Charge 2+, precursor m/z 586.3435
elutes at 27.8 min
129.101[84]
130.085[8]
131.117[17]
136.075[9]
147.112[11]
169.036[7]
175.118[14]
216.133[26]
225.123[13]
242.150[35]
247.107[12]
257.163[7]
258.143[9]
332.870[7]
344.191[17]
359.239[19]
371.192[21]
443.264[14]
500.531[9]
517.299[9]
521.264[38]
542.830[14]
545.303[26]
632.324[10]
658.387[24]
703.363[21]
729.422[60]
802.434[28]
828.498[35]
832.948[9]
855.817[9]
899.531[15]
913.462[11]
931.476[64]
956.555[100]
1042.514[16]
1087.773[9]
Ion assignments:
175.12,y1 +R
359.24,y3 +AI
545.30,y5 +AD
658.39,y6 +I
729.42,y7 +A
828.50,y8 +V
899.53,y9 +A
956.56,y10 +G
542.83,y11(2+) +K
216.13,b2 +SK
344.19,b4 +GA
443.26,b5 +V
257.16,internal KGA
Interpretation: SKGAVAIADAIR (very strong, 99%)
Modifications: none
Error: +0.3 ppm
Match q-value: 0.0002
Precursor neutral mass: 1170.672 Da
Probable co-eluting peptide: IQEVADELQK/2 at m/z 586.81, with y1 147.11, b2 242.15, b3 371.19, y4 517.30, y5 632.32, y6 703.36, y7 802.43, y8 931.48

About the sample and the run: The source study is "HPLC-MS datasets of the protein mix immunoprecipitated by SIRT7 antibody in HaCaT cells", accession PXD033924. The specimen is from Homo sapiens. Sample conditions: strain: HaCaT; material: keratinocyte cell lysate; medium: DMEM with 10% fetal bovine serum. The digest was prepared with trypsin. The peptide ions were fragmented by HCD; the mass spectrometer was Orbitrap Fusion.